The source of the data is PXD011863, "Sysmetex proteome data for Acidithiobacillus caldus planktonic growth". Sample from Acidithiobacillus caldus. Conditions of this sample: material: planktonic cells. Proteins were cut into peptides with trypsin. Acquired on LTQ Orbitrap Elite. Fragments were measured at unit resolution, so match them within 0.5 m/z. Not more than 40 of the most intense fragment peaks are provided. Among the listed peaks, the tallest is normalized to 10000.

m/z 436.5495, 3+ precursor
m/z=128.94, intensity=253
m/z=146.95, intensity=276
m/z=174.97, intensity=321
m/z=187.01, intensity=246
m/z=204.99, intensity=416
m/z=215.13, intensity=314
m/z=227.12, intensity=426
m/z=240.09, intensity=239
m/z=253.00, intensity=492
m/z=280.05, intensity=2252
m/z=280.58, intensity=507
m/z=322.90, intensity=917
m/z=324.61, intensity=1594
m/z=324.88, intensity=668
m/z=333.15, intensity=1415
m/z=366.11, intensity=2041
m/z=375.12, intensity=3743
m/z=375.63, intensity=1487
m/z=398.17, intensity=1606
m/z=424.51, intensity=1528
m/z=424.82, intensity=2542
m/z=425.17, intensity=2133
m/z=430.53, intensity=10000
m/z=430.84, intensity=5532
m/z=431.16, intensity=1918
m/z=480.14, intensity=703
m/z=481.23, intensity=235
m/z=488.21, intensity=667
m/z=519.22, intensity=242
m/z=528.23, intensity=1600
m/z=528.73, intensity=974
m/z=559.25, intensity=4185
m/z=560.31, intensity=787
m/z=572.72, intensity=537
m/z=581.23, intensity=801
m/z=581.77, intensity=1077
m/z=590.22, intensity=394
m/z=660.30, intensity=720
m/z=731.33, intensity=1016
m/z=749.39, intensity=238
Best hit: DHRAPATPEGEK
Chance of being right: 0.99
Close rivals: none in contention
Theoretical neutral mass: 1306.6266 Da; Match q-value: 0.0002; Protein: Leucine--tRNA ligase (leuS, A0A1E7Z045); Location: 28-39; Species: Acidithiobacillus caldus; Measured neutral mass: 1306.627 Da; Order not fixed by the main ion series: R3-A4, P8-E9, G10-E11
Peak labels: precursor-H2O^3 (430.53) | y5 (559.25) | b7^2 (375.12) | y5^2 or b5-H2O^2 (280.05) | y7^2 or b7-H2O^2 (366.11) | y11^3 (398.17) | y10^2 (528.23) | b6^2 (324.61) | y3 (333.15) | b11^2 (581.77) | y7 (731.33) | y6 (660.30) | b4 (480.14) | b9^2 (488.21) | b2 (253.00) | y1 (146.95) | y10-H2O^2 (519.22) | b7 (749.39) | b4 M+1 (481.23)